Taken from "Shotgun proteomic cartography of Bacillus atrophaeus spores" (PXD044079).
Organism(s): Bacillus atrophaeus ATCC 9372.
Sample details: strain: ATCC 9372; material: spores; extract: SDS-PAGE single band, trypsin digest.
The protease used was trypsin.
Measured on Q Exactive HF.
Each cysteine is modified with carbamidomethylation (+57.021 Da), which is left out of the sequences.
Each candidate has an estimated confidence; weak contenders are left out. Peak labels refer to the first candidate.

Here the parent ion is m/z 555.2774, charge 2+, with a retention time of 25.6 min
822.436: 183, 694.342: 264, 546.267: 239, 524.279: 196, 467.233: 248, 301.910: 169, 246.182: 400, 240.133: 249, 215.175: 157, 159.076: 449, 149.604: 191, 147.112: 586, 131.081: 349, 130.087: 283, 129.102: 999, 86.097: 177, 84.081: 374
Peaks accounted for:
  147.112 y1
  246.182 y2
  694.342 y6
  822.436 y7
  159.076 b2
  129.102 y1-H2O
  130.087 y1-NH3
  467.233 y8-H2O 2+
  131.081 a2
  546.267 prec-H2O 2+
  84.081 K-NH3 immonium
Candidate peptides:
1. SAEKDGFEVK, almost certain, 99%
PTMs: none
Explained intensity: 79%
Bond coverage: 5 of 9
Precursor neutral mass: 1108.540 Da
Residues whose order the peaks leave open: S1-A2, D5-E8